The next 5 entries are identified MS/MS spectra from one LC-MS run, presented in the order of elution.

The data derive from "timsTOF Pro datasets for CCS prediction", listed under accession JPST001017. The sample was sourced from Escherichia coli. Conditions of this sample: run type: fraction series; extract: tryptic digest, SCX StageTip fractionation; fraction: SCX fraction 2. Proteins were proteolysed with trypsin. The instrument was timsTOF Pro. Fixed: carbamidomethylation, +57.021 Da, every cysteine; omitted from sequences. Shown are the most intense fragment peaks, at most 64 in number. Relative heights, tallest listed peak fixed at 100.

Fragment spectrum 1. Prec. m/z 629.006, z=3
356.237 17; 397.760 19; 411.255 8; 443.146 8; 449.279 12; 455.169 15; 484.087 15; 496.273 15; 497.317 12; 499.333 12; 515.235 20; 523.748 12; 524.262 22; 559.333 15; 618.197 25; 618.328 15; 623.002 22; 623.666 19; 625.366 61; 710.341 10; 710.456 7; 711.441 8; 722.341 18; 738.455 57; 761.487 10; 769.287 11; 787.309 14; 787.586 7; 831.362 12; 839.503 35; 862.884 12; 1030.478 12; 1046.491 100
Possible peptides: {"RQVIQLTPQEDESTLK": 0.90}
Modifications: none | Theoretical neutral mass: 1883.9953 Da | Protein's organism: Escherichia coli
Marked peaks: 1046.491 is y9 | 625.366 is b5 | 738.455 is b6 | 839.503 is b7 | 623.002 is parent-H2O(3+) | 515.235 is y9-NH3(2+) | 356.237 is a3 | 497.317 is b4 | 523.748 is y9(2+) | 710.456 is a6

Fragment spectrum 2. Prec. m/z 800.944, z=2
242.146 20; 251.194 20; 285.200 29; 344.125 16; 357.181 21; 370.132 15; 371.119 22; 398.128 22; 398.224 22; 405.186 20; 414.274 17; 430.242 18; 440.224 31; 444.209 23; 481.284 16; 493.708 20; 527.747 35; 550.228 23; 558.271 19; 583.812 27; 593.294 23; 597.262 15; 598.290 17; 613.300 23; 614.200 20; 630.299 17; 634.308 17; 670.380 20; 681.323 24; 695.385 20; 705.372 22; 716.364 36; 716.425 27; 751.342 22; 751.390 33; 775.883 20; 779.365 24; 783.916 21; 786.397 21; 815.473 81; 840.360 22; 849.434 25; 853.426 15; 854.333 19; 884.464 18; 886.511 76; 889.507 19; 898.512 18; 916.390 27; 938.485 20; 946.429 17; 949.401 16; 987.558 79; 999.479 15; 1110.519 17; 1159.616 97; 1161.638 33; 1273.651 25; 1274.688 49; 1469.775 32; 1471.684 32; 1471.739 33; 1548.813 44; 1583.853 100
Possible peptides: {"LTLNGDTAVELDVLK": 0.90}
Modifications: none | Theoretical neutral mass: 1599.8720 Da | Protein's organism: Escherichia coli
Marked peaks: 1159.616 is y11 | 815.473 is y7 | 987.558 is y9 | 886.511 is y8 | 1469.775 is y14-H2O | 716.425 is y6 | 1273.651 is y12 | 786.397 is b8 | 481.284 is b5-H2O

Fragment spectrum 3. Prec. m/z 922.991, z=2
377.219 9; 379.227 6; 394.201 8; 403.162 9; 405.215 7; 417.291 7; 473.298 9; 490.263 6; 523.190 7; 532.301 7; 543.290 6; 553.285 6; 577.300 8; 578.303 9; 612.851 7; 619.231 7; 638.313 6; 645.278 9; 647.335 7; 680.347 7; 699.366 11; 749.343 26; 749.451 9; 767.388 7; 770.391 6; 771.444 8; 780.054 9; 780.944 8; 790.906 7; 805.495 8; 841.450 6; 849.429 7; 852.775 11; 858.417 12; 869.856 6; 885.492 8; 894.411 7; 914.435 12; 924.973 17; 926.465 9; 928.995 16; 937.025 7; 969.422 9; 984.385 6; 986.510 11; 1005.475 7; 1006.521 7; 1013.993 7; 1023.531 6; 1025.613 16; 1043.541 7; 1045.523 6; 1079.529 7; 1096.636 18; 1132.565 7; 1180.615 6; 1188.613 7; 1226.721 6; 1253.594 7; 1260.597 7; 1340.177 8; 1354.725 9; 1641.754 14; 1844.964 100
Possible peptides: {"YAGLSEQALYYIGGVIK": 0.90}
Modifications: none | Theoretical neutral mass: 1843.9720 Da | Protein's organism: Escherichia coli
Marked peaks: 1844.964 is parent | 749.343 is b7 | 1096.636 is y10 | 1025.613 is y9 | 377.219 is a4 | 749.451 is y7 | 612.851 is y11(2+) | 405.215 is b4 | 841.450 is y16(2+)

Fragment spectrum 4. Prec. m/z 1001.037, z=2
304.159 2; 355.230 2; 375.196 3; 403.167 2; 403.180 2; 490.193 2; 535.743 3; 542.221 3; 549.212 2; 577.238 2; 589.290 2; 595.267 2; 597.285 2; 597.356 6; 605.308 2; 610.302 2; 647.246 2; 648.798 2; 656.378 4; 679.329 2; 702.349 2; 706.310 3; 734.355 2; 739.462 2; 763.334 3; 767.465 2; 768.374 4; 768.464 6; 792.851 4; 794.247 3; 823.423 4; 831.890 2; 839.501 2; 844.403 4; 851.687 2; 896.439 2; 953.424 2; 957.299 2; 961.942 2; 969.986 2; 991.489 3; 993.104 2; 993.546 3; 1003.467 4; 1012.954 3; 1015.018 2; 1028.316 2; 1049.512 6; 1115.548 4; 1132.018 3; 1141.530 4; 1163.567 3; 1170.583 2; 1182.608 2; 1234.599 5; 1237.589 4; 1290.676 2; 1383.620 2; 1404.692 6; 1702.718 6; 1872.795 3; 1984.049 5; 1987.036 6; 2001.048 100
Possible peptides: {"LLELQGIANTTLEMVAER": 0.90}
Modifications: none | Theoretical neutral mass: 2000.0612 Da | Protein's organism: Escherichia coli
Marked peaks: 2001.048 is parent | 597.356 is b5 | 1404.692 is y13 | 1049.512 is y9 | 1234.599 is y11 | 823.423 is y15(2+) | 375.196 is y3 | 1163.567 is y10 | 739.462 is a7 | 734.355 is y6 | 605.308 is y5 | 304.159 is y2 | 767.465 is b7

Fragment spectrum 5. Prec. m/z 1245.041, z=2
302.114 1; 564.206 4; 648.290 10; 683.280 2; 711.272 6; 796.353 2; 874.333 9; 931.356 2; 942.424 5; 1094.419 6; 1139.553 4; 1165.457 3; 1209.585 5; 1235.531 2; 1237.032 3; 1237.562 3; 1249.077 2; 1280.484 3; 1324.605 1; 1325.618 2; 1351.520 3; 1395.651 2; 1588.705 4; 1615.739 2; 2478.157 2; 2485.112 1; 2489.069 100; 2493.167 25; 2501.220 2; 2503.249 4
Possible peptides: {"DWFDFYGYADAPVFFGGNSDAK": 0.99}
Modifications: none | Theoretical neutral mass: 2488.0648 Da | Protein's organism: Escherichia coli
Marked peaks: 2489.069 is parent | 648.290 is y7 | 874.333 is b6 | 1094.419 is b8 | 711.272 is b5 | 942.424 is y9 | 1209.585 is y12 | 564.206 is b4 | 1165.457 is b9 | 1351.520 is b11 | 1280.484 is b10 | 1395.651 is y14 | 931.356 is b7 | 683.280 is a5 | 1615.739 is y16 | 1325.618 is y13+i | 1324.605 is y13 | 302.114 is b2